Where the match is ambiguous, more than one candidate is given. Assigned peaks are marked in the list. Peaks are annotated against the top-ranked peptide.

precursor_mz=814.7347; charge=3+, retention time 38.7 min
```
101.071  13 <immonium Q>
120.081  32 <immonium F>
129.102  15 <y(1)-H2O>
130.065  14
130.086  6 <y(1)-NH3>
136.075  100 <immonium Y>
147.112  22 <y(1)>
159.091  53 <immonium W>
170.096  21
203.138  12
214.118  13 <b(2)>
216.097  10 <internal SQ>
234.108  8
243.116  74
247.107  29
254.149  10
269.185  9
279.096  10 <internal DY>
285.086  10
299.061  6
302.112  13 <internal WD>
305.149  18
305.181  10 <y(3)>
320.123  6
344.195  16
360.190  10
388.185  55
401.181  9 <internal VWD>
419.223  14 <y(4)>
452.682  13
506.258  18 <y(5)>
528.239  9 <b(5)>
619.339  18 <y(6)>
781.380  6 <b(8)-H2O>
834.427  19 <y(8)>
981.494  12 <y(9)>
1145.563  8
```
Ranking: {"VNADQVATVVWDYFSQLSNSAK": 0.90}
Elemental formula: C109H164N28O36 | Calculated monoisotopic mass: 2441.1863 Da | Error: -1.7 ppm | Explained intensity: 56% | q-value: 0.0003 | Protein: Apolipoprotein A-IV (APOA4, F6RZ27) | Location: 22-43 | Protein's organism: Equus caballus | Residues whose order the peaks leave open: V1-N2, A3-Q5, V6-Y13, S15-Q16, S20-A21

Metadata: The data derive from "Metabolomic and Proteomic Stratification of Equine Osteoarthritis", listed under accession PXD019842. Material from Equus caballus was analysed. The sample: material: synovial fluid; extract: ProteoMiner depleted. The proteins underwent trypsin digestion. Acquisition was done on Q Exactive.